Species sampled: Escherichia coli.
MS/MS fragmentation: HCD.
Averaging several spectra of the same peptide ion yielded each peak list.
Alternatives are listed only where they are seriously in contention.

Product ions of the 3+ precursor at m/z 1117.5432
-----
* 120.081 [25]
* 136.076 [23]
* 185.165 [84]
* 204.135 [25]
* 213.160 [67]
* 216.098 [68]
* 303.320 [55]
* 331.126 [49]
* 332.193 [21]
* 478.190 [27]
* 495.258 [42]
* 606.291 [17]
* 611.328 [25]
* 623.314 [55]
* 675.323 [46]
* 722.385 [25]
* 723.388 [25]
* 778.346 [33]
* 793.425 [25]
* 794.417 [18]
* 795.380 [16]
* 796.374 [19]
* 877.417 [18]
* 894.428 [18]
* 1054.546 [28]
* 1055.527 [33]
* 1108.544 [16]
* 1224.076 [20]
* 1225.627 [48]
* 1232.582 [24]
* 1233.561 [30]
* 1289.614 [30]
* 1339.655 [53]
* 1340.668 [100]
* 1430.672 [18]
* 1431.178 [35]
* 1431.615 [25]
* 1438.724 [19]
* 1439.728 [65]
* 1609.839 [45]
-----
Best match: IVYDPSVISYEQLLQVFWENHDPAQGM(ox)R [60%]; else anything else [40%]
Labelled peaks:
- 120.081: Imm-F
- 136.076: Imm-Y
- 185.165: a2
- 213.160: b2
- 611.328: y6-CH4SO
- 675.323: b6
- 1224.076: y20-NH3++
- 1232.582: y20++
- 1430.672: y24++
- 1431.178: y24++ 13C